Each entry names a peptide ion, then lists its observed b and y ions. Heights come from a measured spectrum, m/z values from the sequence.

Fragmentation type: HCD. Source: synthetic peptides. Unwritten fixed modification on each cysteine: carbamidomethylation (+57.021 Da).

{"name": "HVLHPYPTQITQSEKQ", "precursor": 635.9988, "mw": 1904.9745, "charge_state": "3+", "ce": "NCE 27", "mz_array": [147.076, 237.135, 244.142, 275.171, 292.669, 310.156, 350.219, 374.200, 404.214, 417.222, 422.727, 473.251, 481.251, 487.278, 491.246, 531.775, 537.280, 580.301, 584.330, 593.822, 619.305, 644.346, 661.833, 708.375, 710.359, 720.352, 747.394, 751.891, 816.412, 833.436, 835.431, 880.460, 884.965, 945.494, 961.495, 1062.543, 1073.553, 1159.595, 1186.637, 1287.684, 1322.659, 1419.711], "intensity_array": [38, 27, 6, 32, 23, 2, 18, 100, 6, 2, 5, 17, 3, 86, 21, 1, 48, 94, 3, 22, 13, 10, 3, 6, 17, 45, 61, 5, 8, 22, 5, 6, 3, 4, 12, 11, 10, 59, 6, 2, 1, 3], "label": ["y1", "b2", "b4(2+)", "y2", "b5(2+)", "y5(2+)", "b3", "b6(2+)", "y3", "y7(2+)", "b7(2+)", "b8(2+)", "y8(2+)", "b4", "y4", "y9(2+)", "b9(2+)", "y10(2+)", "b5", "b10(2+)", "y5", "b11(2+)", "y11(2+)", "b12(2+)", "y12(2+)", "y6", "b6", "b13(2+)", "b14(2+)", "y7", "y14(2+)", "b15(2+)", "y15(2+)", "b8", "y8", "y9", "b9", "y10", "b10", "b11", "y11", "y12"]}

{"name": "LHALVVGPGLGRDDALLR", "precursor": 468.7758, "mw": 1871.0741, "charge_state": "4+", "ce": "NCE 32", "mz_array": [175.119, 251.150, 288.203, 322.187, 394.891, 401.287, 413.898, 435.271, 458.254, 472.324, 514.796, 534.340, 543.307, 587.351, 591.833, 620.344, 633.408, 669.878, 690.430, 702.378], "intensity_array": [12, 12, 2, 26, 37, 2, 2, 24, 20, 13, 14, 38, 100, 4, 54, 67, 4, 7, 6, 2], "label": ["y1", "b2", "y2", "b3", "y11(3+)", "y3", "y12(3+)", "b4", "y8(2+)", "y4", "y9(2+)", "b5", "y10(2+)", "y5", "y11(2+)", "y12(2+)", "b6", "y13(2+)", "b7", "y6"]}

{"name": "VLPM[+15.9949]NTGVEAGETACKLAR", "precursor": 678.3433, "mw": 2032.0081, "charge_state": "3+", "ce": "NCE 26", "mz_array": [213.160, 681.346, 788.891, 862.409, 910.935], "intensity_array": [12, 8, 16, 8, 100], "label": ["b2", "y13(2+)", "y15(2+)", "y16(2+)", "y17(2+)"]}